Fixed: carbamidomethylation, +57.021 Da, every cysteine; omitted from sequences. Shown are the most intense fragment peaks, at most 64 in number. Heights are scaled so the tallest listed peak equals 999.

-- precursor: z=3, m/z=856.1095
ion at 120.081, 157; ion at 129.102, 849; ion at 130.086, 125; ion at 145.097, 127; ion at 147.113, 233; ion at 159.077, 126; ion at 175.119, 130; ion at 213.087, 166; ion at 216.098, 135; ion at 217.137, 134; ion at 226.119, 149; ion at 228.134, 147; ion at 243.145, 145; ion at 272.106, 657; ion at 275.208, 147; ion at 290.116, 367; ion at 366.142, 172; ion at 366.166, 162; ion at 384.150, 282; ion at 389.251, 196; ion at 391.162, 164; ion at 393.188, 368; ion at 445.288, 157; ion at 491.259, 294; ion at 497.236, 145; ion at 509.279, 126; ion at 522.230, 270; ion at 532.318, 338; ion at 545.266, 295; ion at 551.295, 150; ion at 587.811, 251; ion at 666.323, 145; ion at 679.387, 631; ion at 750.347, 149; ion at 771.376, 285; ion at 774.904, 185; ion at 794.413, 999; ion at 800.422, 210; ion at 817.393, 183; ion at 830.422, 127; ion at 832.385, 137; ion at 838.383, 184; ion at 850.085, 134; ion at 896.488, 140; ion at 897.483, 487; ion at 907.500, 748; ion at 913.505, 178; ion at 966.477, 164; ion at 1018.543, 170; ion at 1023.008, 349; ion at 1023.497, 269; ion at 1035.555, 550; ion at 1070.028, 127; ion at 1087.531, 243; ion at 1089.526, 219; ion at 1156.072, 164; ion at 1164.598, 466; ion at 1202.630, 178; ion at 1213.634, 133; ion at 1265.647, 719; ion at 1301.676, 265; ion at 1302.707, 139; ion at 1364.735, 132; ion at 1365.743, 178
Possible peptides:
  ASMIDKAKEDIVTEQIDFSAARK	99%
Modified residues: none
Chemical formula: C110H184N30O38S
Precursor error: -1.6 ppm
Matched intensity: 50%
From protein: PALM2-AKAP2 fusion protein (PALM2AKAP2, Q9Y2D5)
Protein positions: 537-559
Protein's organism: Homo sapiens
Precursor neutral mass: 2565.307 Da
Order taken from the database: A1-S2, I4-D10, I11-V12, A20-R22
Peak identities:
794.413,y7+
129.102,y1-H2O+
907.500,y8+
1265.647,y11+
272.106,b3-H2O+
679.387,y6+
1035.555,y9+
1164.598,y10+
290.116,b3+
532.318,y5+
545.266,b10++
1301.676,b12+
147.113,y1+
1089.526,b10+
1018.543,y9-NH3+
120.081,imm(F)
445.288,y4+
830.422,b15++
159.077,b2+
509.279,y9-H2O++
130.086,y1-NH3+

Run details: Source species: Homo sapiens. Recorded for this sample: clinical group: histologically normal; time: fetal; material: heart; extract: basic reversed-phase peptide fractionation; method: basic reversed-phase fractionation, LTQ Orbitrap Elite; fraction: 15. Cleavage enzyme: trypsin. The spectra were recorded with HCD fragmentation.